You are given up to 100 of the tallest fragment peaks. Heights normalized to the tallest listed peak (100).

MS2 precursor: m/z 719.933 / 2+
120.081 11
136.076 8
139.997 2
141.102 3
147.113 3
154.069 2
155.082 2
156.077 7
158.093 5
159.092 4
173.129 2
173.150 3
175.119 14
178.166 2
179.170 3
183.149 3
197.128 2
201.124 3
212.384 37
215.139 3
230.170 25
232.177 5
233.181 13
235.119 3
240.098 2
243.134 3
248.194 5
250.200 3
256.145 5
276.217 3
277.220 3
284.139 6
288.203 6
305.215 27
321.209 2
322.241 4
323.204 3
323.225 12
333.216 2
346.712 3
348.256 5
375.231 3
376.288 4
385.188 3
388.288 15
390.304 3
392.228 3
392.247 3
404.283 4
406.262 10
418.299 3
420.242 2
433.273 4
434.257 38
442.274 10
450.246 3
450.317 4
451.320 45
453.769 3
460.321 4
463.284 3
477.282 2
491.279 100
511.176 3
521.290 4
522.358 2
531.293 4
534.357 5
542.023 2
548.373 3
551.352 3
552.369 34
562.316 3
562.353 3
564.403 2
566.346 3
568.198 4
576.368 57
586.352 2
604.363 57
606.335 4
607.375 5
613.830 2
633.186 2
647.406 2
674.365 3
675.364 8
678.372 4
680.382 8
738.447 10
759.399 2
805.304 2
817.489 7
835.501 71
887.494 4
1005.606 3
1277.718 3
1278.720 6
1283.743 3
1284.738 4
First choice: [TMTpro]-EGIPWTK[TMTpro]
Probability: 98%
Mods: a TMTpro tag on the N-terminus and a TMTpro tag on K7
Formula: C55[13C]14H109N11[15N]4O17
Monoisotopic mass: 1437.8477 Da
Share of listed intensity explained: 56%
Cleavages seen: 6 of 6
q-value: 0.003
Measured neutral mass: 1437.851 Da
Residues the ladder does not order: none
Labelled peaks:
- immonium W, 159.092
- internal-PW-CO, 256.145
- internal-PW, 284.139
- tag ion, 305.215
- internal-PWT, 385.188
- a_1, 406.262
- b_1, 434.257
- y_1, 451.320
- a_2, 463.284
- b_2, 491.279
- y_2-H2O, 534.357
- y_2, 552.369
- a_3, 576.368
- b_3-H2O, 586.352
- b_3, 604.363
- y_3, 738.447
- y_4-H2O, 817.489
- y_4, 835.501
- b_5, 887.494
- y_6, 1005.606

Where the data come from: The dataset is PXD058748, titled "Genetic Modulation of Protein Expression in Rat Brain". The sample comes from Rattus norvegicus. The sample: material: whole brain. The digesting enzyme was trypsin. Fragmentation by HCD; spectra measured on Orbitrap Fusion.